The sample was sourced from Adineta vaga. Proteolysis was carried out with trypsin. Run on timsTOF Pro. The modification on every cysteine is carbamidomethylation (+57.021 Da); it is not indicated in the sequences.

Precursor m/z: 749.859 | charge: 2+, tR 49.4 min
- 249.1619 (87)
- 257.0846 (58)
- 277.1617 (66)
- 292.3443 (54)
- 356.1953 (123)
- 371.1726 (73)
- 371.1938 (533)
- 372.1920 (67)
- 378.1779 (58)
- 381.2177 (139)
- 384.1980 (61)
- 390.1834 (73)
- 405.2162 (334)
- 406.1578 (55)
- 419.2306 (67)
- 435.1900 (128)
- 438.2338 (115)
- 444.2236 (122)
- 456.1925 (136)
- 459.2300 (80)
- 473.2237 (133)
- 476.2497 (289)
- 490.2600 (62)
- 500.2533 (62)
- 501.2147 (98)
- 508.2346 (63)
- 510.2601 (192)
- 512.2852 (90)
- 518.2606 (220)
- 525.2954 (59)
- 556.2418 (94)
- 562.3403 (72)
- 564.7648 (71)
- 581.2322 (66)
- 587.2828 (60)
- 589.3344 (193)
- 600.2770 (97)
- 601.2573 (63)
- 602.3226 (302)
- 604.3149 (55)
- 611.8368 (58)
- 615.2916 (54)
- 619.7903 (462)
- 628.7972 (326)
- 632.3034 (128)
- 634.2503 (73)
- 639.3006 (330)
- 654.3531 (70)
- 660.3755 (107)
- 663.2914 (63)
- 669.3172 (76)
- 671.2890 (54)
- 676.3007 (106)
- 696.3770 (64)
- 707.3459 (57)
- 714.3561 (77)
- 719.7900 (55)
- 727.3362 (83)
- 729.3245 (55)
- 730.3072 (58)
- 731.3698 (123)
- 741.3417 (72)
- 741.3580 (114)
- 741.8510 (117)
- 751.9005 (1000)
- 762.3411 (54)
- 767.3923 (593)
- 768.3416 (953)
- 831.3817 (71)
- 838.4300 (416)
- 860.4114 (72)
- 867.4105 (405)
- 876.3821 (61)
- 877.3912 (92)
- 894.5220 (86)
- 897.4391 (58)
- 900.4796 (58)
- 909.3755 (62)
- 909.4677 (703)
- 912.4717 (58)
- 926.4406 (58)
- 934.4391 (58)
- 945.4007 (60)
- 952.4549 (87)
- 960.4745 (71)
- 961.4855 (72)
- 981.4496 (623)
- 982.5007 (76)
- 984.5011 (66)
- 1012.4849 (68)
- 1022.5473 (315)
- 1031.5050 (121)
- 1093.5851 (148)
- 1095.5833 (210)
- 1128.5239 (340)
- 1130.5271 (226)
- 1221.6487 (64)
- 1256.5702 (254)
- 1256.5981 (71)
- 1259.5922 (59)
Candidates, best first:
1. IEQFNVEEESFK, 0.99
Modified residues: none
Chemical formula: C67H99N15O24
Matched intensity: 35%
Order not fixed by the main ion series: I1-E2, S10-K12
Marked peaks: b3 (371.1938); y3 (381.2177); b4-H2O (500.2533); y4 (510.2601); b4 (518.2606); y9 2+ (564.7648); y10-H2O 2+ (619.7903); y10 2+ (628.7972); b5 (632.3034); y5 (639.3006); b6-NH3 (714.3561); b6 (731.3698); parent-NH3 2+ (741.3417); y6 (768.3416); b7 (860.4114); y7 (867.4105); y8 (981.4496); y9 (1128.5239); y10 (1256.5702)